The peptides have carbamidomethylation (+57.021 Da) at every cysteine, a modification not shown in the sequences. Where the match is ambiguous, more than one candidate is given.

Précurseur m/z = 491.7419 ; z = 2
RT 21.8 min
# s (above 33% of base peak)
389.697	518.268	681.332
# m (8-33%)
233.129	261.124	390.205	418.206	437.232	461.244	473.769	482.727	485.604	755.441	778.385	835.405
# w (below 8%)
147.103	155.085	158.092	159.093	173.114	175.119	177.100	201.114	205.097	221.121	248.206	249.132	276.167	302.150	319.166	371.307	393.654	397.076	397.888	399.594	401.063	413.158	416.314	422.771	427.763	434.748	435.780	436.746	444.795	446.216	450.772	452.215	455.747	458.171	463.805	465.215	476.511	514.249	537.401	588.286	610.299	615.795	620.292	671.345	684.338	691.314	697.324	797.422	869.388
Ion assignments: y1-NH3 (158.09); y1 (175.12); a2 (177.10); b2 (205.10); internal-PY-CO (233.13); internal-PY (261.12); b3 (302.15); y8^2 (389.70); y9^2 (418.21); y5 (461.24); b4 (465.22); y6 (518.27); y7 (681.33); y8 (778.39); y9 (835.41)
Peptide: FGPYGAASGR
Assignment confidence: confident, 99%
Mods: none | Chemical formula: C44H63N13O13 | Calculated mass: 981.4668 Da | Error: +2.5 ppm | Backbone bonds with an ion: 6 of 9 | Precursor neutral mass: 981.469 Da

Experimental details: The sample under study is from Toxoplasma gondii ME49. The sample: extract: streptavidin enrichment of biotinylated proteins, in-gel tryptic digest. Proteins were digested with trypsin.